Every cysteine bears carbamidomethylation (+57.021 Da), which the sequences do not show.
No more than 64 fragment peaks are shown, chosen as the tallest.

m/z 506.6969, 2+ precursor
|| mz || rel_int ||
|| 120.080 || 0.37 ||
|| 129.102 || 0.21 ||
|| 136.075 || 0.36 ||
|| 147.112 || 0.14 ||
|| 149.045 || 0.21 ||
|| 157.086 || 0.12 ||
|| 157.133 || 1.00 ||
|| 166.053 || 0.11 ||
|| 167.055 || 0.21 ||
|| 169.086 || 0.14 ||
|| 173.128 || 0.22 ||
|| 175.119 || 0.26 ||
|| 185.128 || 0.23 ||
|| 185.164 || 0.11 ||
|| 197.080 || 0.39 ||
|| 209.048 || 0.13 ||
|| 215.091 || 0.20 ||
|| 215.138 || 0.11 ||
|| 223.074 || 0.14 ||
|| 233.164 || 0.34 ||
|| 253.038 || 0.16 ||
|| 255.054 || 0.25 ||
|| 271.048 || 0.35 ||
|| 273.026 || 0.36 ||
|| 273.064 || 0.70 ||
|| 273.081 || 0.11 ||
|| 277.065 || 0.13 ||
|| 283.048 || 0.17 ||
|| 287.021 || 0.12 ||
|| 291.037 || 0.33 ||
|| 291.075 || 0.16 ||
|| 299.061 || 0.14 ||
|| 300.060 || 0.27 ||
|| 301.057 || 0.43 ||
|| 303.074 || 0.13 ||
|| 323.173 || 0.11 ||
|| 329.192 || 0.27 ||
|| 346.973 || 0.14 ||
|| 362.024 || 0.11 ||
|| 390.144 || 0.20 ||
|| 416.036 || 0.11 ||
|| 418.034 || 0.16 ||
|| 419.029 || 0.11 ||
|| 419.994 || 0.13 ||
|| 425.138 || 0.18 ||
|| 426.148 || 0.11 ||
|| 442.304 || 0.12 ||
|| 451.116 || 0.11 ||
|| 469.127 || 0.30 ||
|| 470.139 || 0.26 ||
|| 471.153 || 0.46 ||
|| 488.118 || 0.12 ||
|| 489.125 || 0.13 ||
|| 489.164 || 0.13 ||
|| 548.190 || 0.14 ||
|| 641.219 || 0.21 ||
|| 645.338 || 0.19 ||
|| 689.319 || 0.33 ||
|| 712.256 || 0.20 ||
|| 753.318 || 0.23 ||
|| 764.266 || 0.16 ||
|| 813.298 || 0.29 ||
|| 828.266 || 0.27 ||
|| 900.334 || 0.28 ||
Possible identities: not identified

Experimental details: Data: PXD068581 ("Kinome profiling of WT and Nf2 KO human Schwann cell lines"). Sample species: Homo sapiens. Cell lysates (1 mg protein) enriched on multiplexed kinase inhibitor beads (MIB), eluted, reduced, alkylated, trypsin digested, desalted; nanoLC C18 120-min gradient, Orbitrap data-dependent HCD MS/MS. Experimental condition: strain: hTERT ipn02.3 2lambda Schwann cell line; material: cultured Schwann cells; genotype: NF2 knockout; clone: NF2 knockout clone 3; medium: DMEM with 10% fetal bovine serum; extract: multiplexed kinase inhibitor bead (MIB) enrichment. Enzyme used for proteolysis: trypsin. Run on Q Exactive HF, fragmented with HCD.